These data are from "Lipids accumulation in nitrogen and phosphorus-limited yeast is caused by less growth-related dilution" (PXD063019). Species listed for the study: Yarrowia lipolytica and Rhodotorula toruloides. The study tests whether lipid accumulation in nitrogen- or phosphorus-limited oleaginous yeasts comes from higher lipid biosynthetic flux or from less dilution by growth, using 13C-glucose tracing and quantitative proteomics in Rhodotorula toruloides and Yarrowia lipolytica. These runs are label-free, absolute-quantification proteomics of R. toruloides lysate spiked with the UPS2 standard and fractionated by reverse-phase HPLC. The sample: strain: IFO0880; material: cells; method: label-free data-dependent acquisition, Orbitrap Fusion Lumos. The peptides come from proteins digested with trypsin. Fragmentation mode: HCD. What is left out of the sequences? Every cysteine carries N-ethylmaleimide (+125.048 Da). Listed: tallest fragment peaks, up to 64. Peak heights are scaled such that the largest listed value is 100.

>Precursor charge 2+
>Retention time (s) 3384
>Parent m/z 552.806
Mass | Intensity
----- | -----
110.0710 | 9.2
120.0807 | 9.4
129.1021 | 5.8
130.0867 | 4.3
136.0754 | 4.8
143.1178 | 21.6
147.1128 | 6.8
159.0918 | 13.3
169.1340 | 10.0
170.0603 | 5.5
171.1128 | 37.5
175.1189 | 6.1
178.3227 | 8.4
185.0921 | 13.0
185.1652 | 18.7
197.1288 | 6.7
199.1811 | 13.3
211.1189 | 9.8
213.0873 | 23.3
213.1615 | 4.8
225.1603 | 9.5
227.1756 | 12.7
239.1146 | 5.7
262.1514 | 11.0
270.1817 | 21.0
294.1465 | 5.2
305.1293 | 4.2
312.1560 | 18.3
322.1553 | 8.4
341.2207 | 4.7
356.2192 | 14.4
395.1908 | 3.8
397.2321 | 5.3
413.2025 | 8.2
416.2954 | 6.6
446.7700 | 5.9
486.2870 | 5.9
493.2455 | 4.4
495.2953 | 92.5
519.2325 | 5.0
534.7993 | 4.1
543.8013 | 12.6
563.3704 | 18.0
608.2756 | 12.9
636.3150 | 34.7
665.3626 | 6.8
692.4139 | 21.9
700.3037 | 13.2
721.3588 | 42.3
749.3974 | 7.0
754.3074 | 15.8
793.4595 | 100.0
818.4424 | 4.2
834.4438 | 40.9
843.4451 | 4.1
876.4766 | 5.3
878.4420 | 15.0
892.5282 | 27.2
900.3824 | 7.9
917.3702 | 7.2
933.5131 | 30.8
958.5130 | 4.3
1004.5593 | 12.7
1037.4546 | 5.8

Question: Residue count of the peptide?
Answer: It contains 9 residues.

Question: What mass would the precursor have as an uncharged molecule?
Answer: The m/z less the proton mass (1.00728), all multiplied by 2, is 1103.597 Da.

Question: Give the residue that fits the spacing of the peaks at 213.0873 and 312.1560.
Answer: The difference is 99.0687, which corresponds to valine (V), residue mass 99.0684.

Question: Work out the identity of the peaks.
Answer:
147.1128 → y1 +K
416.2954 → y3 +LR
563.3704 → y4 +F
692.4139 → y5 +E
793.4595 → y6 +T
397.2321 → y6++
892.5282 → y7 +V
446.7700 → y7++
495.2953 → y8++ +P
213.0873 → b2 +DP
312.1560 → b3 +V
413.2025 → b4 +T
958.5130 → b8
129.1021 → y1-H2O
130.0867 → y1-NH3
486.2870 → y8-H2O++
294.1465 → b3-H2O
395.1908 → b4-H2O
185.0921 → a2
543.8013 → prec-H2O++
169.1340 → internal PV-CO
197.1288 → internal PV
120.0807 → imm F

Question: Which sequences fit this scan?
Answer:
* DPVTEFLRK - near certain

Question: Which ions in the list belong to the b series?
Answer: b2, b3, b4 and b8.

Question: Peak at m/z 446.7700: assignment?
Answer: Peak at m/z 446.7700, assigned y7++: the last 7 residues (VTEFLRK), charge 2+.